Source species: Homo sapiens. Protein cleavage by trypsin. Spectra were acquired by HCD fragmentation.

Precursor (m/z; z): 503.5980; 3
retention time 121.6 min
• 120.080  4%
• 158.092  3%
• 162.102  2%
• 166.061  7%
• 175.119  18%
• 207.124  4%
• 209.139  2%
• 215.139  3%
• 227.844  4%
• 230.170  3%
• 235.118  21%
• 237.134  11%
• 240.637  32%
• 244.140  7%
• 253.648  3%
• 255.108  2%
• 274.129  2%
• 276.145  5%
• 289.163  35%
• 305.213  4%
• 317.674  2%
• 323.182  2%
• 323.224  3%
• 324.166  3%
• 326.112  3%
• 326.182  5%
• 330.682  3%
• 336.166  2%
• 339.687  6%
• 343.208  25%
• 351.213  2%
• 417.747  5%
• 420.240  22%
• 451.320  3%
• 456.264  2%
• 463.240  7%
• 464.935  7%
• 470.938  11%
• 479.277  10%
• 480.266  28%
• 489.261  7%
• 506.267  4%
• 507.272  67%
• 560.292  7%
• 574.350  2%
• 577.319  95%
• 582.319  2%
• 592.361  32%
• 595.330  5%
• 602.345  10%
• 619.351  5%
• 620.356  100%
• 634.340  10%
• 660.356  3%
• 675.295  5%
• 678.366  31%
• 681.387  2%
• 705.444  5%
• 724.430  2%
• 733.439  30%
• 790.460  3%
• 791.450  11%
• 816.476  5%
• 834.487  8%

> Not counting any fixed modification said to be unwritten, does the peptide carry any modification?
Yes - a TMTpro tag on the N-terminus and phosphorylation on S9.

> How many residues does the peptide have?
A total of 10 residues.

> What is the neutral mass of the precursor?
1507.772 Da, from (m/z − 1.00728) × 3.

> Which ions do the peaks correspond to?
175.119 y(1), 675.295 y(5), 420.240 b(1), 507.272 b(2), 620.356 b(3), 733.439 b(4), 834.487 b(5), 158.092 y(1)-17, 244.140 y(2)-98, 343.208 y(3)-98, 480.266 y(4)-98, 240.637 y(4)-98^2+, 577.319 y(5)-98, 289.163 y(5)-98^2+, 678.366 y(6)-98, 339.687 y(6)-98^2+, 791.450 y(7)-98, 489.261 b(2)-18, 602.345 b(3)-18, 816.476 b(5)-18, 479.277 a(2), 592.361 a(3), 705.444 a(4), 470.938 precursor-98^3+, 207.124 int(PH-28), 209.139 int(HV-28), 215.139 int(IT), 235.118 int(PH), 237.134 int(HV), 336.166 int(TPH), 305.213 tag ion

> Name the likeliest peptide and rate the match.
1) [TMTpro]-DSLITPHVS[Phospho]R | 99%

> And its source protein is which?
RANBP2-like and GRIP domain-containing protein 1 (RGPD1, P0DJD0), residues 1455 to 1464; the same sequence is also encoded elsewhere (other genes: 6).